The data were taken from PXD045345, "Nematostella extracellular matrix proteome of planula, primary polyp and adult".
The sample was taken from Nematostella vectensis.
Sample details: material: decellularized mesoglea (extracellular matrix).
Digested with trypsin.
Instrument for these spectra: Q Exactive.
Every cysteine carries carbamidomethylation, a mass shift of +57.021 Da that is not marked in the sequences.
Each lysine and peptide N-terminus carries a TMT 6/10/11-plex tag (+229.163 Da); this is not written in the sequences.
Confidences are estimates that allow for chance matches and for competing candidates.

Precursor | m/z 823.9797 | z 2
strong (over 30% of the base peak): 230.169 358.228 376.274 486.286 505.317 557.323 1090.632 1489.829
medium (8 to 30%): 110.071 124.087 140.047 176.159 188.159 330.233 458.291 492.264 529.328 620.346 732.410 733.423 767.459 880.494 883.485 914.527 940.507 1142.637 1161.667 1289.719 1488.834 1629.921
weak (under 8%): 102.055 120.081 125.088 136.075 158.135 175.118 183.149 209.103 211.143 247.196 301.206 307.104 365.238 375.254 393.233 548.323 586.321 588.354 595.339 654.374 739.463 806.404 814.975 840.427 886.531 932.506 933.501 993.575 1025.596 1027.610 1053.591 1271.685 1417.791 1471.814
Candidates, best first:
  QQAPLFLDEK - 99%
Elemental formula: C70[13C]8H125N15[15N]2O21
Theoretical neutral mass: 1645.9445 Da
Precursor mass error: +0.2 ppm
Bond coverage: 9 of 9
Protein: Ig-like domain-containing protein (NEMVEDRAFT_v1g80685, A7RGL6)
Residues: 38-47
Organism: Nematostella vectensis
Observed mass: 1645.945 Da
Order not fixed by the main ion series: none
Peak labels: 102.055 (E immonium), 120.081 (F immonium), 183.149 (internal PL-CO), 211.143 (internal PL), 230.169 (whole tag), 330.233 (a1), 358.228 (b1), 376.274 (y1), 458.291 (a2), 486.286 (b2), 505.317 (y2), 529.328 (a3), 557.323 (b3), 586.321 (internal PLFLD), 620.346 (y3), 654.374 (b4), 733.423 (y4), 739.463 (a5), 767.459 (b5), 814.975 (parent-H2O 2+), 880.494 (y5), 886.531 (a6), 914.527 (b6), 993.575 (y6), 1027.610 (b7), 1090.632 (y7), 1142.637 (b8), 1161.667 (y8), 1271.685 (b9), 1289.719 (y9)